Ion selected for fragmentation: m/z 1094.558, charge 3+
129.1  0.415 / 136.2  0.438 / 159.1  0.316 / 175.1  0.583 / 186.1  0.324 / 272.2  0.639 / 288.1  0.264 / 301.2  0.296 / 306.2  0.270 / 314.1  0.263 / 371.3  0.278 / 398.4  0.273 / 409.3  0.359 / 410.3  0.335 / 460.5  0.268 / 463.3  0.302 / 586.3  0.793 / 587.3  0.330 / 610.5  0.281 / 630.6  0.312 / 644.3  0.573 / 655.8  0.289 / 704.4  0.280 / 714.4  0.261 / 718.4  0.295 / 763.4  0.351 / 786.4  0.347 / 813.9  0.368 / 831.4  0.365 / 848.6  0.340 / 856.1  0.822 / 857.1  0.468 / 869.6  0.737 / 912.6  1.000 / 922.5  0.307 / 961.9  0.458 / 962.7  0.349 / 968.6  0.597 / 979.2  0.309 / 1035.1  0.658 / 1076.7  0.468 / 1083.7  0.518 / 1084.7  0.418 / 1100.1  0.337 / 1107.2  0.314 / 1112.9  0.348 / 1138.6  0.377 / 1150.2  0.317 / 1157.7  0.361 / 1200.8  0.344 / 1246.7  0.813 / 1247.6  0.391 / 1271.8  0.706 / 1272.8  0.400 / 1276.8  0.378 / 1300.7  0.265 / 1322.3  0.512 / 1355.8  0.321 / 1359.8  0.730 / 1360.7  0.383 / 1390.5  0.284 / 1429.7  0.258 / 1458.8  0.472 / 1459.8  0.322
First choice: WTHSGREIAVGDSEGQIVIYDVGEQIAVPR (90%)
PTMs: none
Formula: C144H225N41O47
Theoretical neutral mass: 3280.6477 Da
Cleavages seen: 12 of 29
Source protein: Cytoplasmic dynein 1 intermediate chain 2 (DYNC1I2, Q13409)
Species: Homo sapiens
Measured neutral mass: 3280.652 Da
Stretches of unproven order: W1-T2, H3-E14, G15-Q16, G23-A27
Peak labels: 136.2 imm(Y); 159.1 imm(W); 175.1 y1; 272.2 y2; 288.1 b2; 371.3 y3; 763.4 b14 2+; 856.1 b16 2+; 869.6 y8; 912.6 b17 2+; 961.9 b18 2+; 968.6 y9; 1083.7 y10; 1084.7 y10 M+1; 1100.1 b20 2+; 1157.7 b21 2+; 1246.7 y11; 1247.6 y11 M+1; 1359.8 y12; 1360.7 y12 M+1; 1458.8 y13; 1459.8 y13 M+1

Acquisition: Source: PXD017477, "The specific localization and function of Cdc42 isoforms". The sample originates from Homo sapiens. GFP-Trap pull-down from transfected HEK cell lysates, on-bead trypsin/LysC digestion, C18 StageTip desalting; nanoLC C18 50 cm, 100 min gradient, Orbitrap Fusion with HCD and ion-trap MS/MS; Sequest HT/Proteome Discoverer search results (.msf). Sample conditions: strain: HEK; material: cell lysate; extract: GFP-Trap immunoprecipitation, on-bead trypsin/LysC digest; time: 2 days after transfection. Cleaved with trypsin. Instrument = Orbitrap Fusion; fragmentation = HCD. Fragment m/z values are accurate only to about 0.5.